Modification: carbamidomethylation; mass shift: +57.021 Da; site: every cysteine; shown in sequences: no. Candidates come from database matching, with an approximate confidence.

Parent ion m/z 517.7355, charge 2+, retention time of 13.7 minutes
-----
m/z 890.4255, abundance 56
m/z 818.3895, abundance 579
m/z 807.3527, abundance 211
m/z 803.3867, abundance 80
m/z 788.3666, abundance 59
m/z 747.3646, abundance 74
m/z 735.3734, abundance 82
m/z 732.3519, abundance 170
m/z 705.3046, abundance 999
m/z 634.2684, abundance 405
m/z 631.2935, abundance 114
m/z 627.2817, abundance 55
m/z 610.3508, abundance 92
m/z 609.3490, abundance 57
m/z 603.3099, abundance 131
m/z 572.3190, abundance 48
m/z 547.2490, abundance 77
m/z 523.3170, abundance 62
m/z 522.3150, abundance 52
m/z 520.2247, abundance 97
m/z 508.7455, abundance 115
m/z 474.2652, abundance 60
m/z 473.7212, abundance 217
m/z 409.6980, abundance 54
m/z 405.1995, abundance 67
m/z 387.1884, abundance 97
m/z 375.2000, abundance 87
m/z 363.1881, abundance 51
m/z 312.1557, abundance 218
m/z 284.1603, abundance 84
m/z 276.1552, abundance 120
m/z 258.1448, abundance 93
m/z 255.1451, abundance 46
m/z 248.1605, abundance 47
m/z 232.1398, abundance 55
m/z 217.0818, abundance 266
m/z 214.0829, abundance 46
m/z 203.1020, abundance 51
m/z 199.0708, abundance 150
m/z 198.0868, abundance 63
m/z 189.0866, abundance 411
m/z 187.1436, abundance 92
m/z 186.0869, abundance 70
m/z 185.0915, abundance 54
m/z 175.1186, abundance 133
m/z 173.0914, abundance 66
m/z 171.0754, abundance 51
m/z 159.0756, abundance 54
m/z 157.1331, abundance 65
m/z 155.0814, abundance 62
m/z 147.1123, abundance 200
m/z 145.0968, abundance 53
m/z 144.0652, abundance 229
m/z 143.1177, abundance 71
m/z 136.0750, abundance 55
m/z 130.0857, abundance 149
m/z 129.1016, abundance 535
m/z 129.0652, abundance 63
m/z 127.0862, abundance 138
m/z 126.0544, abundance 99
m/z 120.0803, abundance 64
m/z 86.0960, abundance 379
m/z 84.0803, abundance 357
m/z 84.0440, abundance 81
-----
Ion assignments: 147.1123 y(1)+ +K, 276.1552 y(2)+ +E, 405.1995 y(3)+ +E, 520.2247 y(4)+ +D, 634.2684 y(5)+ +N, 705.3046 y(6)+ +A, 818.3895 y(7)+ +L, 409.6980 y(7)++, 217.0818 b(2)+ +DT, 129.1016 y(1)-H2O+, 130.0857 y(1)-NH3+, 258.1448 y(2)-H2O+, 387.1884 y(3)-H2O+, 199.0708 b(2)-H2O+, 312.1557 b(3)-H2O+, 189.0866 a(2)+, 186.0869 int AN, 84.0440 immonium E-H2O, 84.0803 immonium K-NH3, 86.0960 immonium L/I
Potential peptides: {"DTLANDEEK": "almost certain"}
Chemical formula: C41H67N11O20
Calculated mass: 1033.4564 Da
Measured neutral mass: 1033.456 Da
Residues whose order the peaks leave open: D1-T2

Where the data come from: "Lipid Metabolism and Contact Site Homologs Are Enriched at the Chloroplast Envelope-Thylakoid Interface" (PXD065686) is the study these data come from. Source species: Lathyrus oleraceus. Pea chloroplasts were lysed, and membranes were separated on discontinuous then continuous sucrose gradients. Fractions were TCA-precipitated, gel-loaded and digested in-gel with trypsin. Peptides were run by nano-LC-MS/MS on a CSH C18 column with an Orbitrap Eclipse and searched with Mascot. Proteins were subjected to digestion with trypsin. The mass spectrometer used for acquisition was Orbitrap Eclipse.